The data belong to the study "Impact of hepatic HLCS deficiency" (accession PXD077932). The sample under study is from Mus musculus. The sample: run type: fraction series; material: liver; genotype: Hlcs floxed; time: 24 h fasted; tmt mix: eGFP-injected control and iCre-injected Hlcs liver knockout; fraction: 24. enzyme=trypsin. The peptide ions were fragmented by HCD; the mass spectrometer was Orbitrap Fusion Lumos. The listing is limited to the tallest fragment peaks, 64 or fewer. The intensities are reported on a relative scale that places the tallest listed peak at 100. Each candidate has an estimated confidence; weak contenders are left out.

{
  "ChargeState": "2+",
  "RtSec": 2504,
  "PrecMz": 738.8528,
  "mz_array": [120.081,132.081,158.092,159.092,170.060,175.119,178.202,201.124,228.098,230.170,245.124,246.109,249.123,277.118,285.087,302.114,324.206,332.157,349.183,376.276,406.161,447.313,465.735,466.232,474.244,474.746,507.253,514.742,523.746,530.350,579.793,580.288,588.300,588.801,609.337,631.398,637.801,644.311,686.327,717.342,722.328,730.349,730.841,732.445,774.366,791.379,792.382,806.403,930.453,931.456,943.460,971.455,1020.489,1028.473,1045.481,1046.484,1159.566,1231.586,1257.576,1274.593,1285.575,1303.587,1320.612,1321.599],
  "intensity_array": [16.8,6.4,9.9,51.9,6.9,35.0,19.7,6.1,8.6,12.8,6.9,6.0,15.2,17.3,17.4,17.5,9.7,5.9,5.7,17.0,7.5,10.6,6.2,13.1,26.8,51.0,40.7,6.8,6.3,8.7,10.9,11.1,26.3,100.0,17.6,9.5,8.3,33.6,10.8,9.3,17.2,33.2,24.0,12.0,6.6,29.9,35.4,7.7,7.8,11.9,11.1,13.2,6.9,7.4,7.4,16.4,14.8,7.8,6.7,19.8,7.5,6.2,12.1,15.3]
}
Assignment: WDLDRFHGTSSR (firm)
Modified residues: none
Formula: C64H93N21O20
Precursor mass error: +0.3 ppm
Share of listed intensity explained: 34%
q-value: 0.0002
Protein match: Carbamoyl-phosphate synthase [ammonia], mitochondrial (Cps1, Q8C196)
Protein positions: 776-787
Species: Mus musculus
Neutral mass: 1475.691 Da
Order not shown by the fragments: W1-D2, L3-D4, G8-T9
Explained peaks: 175.119 (y1) | 349.183 (y3) | 507.253 (y5) | 644.311 (y6) | 791.379 (y7) | 474.244 (y8++) | 588.300 (y10++) | 302.114 (b2) | 686.327 (b5) | 158.092 (y1-NH3) | 245.124 (y2-NH3) | 332.157 (y3-NH3) | 930.453 (y8-NH3) | 465.735 (y8-NH3++) | 1045.481 (y9-NH3) | 228.098 (internal GTS-H2O) | 246.109 (internal GTS) | 120.081 (imm. F) | 159.092 (imm. W)